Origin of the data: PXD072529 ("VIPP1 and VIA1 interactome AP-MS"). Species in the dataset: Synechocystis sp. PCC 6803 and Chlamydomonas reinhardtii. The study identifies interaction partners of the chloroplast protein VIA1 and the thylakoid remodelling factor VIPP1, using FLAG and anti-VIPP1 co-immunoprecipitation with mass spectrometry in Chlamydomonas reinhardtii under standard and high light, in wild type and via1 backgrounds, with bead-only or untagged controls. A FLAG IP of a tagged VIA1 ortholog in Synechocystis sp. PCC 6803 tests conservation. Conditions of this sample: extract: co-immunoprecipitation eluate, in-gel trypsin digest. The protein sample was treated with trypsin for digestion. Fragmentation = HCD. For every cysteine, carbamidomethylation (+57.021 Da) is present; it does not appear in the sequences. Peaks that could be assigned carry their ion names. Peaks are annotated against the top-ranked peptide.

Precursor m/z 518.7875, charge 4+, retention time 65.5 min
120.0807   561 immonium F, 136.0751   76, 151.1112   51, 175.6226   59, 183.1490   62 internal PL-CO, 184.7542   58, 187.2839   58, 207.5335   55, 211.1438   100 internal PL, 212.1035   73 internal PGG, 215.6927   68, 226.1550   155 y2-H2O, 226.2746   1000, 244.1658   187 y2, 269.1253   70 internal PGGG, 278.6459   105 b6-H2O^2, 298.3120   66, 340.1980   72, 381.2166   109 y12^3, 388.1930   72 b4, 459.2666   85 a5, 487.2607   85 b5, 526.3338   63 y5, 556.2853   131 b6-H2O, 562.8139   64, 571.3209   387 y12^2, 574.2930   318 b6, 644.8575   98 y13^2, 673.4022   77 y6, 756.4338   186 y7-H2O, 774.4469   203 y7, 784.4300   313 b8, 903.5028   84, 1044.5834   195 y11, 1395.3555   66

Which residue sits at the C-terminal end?
K (lysine).

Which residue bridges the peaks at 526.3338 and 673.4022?
The separation is 147.0684, consistent with phenylalanine (F) at residue mass 147.0684.

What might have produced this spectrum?
RGSSVSPLFPGGGVTFGPKPK (prob. 99%)

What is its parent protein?
Large ribosomal subunit protein uL4c (CHLRE_11g479500v5, Q84U22, Chlamydomonas reinhardtii), residues 101 to 121.

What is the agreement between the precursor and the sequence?
Error in ppm: -0.3 (calculated m/z 518.7876).

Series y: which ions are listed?
y2, y5, y6, y7, y11, y12 and y13.